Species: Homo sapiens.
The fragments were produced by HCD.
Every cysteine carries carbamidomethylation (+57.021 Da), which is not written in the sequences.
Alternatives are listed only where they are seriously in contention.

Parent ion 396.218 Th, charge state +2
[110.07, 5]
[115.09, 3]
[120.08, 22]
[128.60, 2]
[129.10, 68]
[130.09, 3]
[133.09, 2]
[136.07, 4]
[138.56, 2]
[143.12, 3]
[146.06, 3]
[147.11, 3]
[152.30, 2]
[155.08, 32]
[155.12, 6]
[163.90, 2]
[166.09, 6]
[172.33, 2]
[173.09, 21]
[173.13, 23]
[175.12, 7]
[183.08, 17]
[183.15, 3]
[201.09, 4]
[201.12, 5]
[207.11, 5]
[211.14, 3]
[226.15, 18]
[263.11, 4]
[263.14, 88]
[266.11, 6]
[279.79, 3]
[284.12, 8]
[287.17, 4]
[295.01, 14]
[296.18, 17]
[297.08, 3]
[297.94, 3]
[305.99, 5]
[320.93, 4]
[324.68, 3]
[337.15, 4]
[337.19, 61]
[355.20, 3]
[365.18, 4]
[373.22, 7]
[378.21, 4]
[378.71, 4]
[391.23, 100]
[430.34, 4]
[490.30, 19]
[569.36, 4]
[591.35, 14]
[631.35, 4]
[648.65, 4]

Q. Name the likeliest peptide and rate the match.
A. EATVKPF - 98%

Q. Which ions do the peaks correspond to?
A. y3 at 391.23 | y2 at 263.14 | TV-28 internal at 173.13 | F immonium at 120.08 | a2 at 173.09 | y4 at 490.30 | KP internal at 226.15 | y5(2+) at 296.18 | b2-18 at 183.08 | y5 at 591.35 | b3-18 at 284.12 | y3-18 at 373.22 | y1 at 166.09 | TV internal at 201.12 | y5-18(2+) at 287.17 | b2 at 201.09

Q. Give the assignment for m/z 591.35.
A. The ion at m/z 591.35 is y5, corresponding to the last 5 residues (TVKPF), charge 1+.

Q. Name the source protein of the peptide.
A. Inactive C-alpha-formylglycine-generating enzyme 2 (SUMF2, Q8NBJ7), residues 56 to 62.

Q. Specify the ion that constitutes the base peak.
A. That peak, m/z 391.23, is y3: the last 3 residues (KPF), charge 1+.